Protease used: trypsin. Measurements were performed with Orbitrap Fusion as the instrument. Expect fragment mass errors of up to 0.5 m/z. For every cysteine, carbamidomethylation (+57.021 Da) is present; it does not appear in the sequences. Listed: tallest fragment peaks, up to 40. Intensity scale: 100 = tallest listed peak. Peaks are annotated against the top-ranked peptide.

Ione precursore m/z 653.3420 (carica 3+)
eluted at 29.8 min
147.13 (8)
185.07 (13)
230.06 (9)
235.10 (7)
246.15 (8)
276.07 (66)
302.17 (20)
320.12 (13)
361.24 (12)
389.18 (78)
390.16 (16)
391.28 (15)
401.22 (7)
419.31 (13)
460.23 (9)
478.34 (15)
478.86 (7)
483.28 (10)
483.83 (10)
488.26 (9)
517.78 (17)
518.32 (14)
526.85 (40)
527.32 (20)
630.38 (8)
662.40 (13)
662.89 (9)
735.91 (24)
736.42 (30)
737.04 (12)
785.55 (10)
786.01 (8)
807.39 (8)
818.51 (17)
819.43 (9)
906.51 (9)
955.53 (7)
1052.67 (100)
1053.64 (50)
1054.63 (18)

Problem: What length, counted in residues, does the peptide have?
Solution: 18 residues.

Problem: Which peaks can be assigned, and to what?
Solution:
147.13: y1
246.15: y2
276.07: b2
361.24: a3
389.18: b3
390.16: b3 isotope
460.23: a4
478.34: y9++
488.26: b4 or y4
517.78: y10-H2O++
526.85: y10++
662.40: y13++
735.91: b14++ or y14++
785.55: y15++
807.39: b7
818.51: y8
819.43: y8 isotope
906.51: b8 or b17++
955.53: y9
1052.67: y10
1053.64: y10 isotope

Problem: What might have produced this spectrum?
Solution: CDLVFTAVPHGTATEIVK (prob. 99%)